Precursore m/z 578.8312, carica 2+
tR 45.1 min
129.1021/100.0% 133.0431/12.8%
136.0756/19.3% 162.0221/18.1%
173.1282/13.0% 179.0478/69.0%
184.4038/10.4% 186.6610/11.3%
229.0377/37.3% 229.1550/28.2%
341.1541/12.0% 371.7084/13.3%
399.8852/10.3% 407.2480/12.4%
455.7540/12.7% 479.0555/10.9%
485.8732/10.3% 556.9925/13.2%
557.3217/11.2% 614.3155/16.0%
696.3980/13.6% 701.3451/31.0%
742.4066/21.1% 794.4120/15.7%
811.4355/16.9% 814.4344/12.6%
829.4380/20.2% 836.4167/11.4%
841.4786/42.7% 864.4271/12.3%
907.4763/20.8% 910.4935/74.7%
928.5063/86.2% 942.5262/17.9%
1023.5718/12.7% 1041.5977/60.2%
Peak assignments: y2 at 229.16; b7 at 742.41; b7^2+ at 371.71; b8 at 841.48; b9 at 928.51; b10 at 1041.60; b9-H2O at 910.49; b9-H2O^2+ at 455.75; b10-H2O at 1023.57
Shortlist:
  KVKGDVDVSLP (90%)
Calculated mass: 1155.6499 Da
Precursor mass error: -1.8 ppm
Explained intensity: 39%
Cleavages seen: 4 of 10
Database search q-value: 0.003
Organism: Homo sapiens
Observed mass: 1155.648 Da

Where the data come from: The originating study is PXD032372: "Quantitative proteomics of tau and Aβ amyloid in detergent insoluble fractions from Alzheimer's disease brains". The sample under study is from Homo sapiens. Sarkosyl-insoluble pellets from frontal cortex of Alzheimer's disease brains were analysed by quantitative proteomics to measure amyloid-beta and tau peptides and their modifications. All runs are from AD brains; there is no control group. Conditions of this sample: material: frontal cortex; clinical group: Alzheimer's disease. The digestion used Lys-N. Mass spectrometer Orbitrap Eclipse, fragmentation HCD.